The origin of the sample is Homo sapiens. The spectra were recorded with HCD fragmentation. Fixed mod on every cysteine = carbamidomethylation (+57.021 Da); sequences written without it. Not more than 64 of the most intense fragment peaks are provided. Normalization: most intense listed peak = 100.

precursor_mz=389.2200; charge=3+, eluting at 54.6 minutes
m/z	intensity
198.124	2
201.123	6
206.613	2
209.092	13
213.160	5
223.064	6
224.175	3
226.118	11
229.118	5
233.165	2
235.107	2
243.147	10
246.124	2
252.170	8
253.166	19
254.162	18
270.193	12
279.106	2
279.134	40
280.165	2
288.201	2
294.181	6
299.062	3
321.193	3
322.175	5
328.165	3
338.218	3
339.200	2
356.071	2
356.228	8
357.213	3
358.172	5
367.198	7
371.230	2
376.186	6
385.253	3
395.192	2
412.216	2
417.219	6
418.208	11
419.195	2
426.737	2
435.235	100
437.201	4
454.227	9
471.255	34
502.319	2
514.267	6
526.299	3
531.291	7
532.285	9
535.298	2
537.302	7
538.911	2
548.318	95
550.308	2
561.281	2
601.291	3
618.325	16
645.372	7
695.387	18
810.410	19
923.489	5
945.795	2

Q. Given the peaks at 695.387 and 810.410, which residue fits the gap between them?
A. The gap comes to 115.023. The residue that fits is aspartate (D), residue mass 115.027.

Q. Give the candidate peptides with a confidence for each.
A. NKLDFLRPY
Confidence: 99%
Close rivals: none close

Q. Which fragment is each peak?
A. 279.13 y(2); 435.24 y(3); 548.32 y(4); 695.39 y(5); 810.41 y(6); 923.49 y(7); 526.30 y(8)^2; 243.15 b(2); 356.23 b(3); 471.26 b(4); 618.33 b(5); 418.21 y(3)-NH3; 531.29 y(4)-NH3; 226.12 b(2)-NH3; 338.22 b(3)-H2O; 339.20 b(3)-NH3; 454.23 b(4)-NH3; 601.29 b(5)-NH3; 201.12 int LD-CO; 229.12 int LD; 254.16 int RP; 270.19 int LR; 357.21 int KLD; 376.19 int LDF; 532.29 int DFLR

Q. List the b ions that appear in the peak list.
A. b2, b3, b4 and b5.